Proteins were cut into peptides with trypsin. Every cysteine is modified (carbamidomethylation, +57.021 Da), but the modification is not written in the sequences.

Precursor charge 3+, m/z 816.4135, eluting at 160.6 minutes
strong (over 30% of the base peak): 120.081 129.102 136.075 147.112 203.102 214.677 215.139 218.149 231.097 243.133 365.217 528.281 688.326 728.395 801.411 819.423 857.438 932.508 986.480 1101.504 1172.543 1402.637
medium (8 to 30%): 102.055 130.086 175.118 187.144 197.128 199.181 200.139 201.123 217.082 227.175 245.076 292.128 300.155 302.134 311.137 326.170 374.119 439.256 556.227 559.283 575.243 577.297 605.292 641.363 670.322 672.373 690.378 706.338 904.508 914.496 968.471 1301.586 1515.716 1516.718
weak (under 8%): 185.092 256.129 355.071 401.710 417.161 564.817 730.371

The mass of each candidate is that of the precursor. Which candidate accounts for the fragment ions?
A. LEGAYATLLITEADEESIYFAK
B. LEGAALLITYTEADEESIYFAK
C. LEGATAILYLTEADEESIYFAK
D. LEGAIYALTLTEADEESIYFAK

Selected: A, LEGAYATLLITEADEESIYFAK. Matched b and y ions by option: 19 for A, 14 for B, 16 for C and 16 for D.

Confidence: 99%
Peak labels:
102.055	imm(E)
120.081	imm(F)
129.102	y_1-H2O
130.086	y_1-NH3
136.075	imm(Y)
147.112	y_1
199.181	int LL-CO
200.139	y_2-H2O
201.123	y_2-NH3
203.102	int TE-CO
215.139	a_2
217.082	int ES
218.149	y_2
227.175	int LL
231.097	int TE
243.133	b_2
245.076	int DE
256.129	y_4-NH3++
292.128	int GAY
300.155	b_3
302.134	int TEA
311.137	int YF
365.217	y_3
374.119	int DEE
417.161	int TEAD
528.281	y_4
577.297	a_6
605.292	b_6
641.363	y_5
688.326	b_7-H2O
706.338	b_7
728.395	y_6
801.411	b_8-H2O
819.423	b_8
857.438	y_7
904.508	a_9
914.496	b_9-H2O
932.508	b_9
968.471	y_8-H2O
986.480	y_8
1101.504	y_9
1172.543	y_10
1301.586	y_11
1402.637	y_12
1515.716	y_13
1516.718	y_13 13C